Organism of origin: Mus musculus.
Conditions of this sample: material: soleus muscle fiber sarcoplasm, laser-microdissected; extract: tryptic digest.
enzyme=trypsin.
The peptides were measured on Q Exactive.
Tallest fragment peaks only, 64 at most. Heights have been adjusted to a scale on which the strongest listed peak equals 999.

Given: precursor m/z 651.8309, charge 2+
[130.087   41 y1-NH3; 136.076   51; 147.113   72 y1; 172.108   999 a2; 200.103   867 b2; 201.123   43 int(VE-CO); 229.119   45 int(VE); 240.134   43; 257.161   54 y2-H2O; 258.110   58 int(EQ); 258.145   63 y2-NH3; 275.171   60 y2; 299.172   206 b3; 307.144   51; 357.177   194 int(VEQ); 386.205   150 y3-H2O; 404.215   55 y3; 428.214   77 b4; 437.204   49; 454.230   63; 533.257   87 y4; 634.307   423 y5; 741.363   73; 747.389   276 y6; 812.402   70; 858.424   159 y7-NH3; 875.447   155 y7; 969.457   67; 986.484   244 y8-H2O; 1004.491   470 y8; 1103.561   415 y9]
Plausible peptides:
1. [Carbamidomethyl]-AAVEQLTEEQK: more likely than not
Observed mass: 1301.647 Da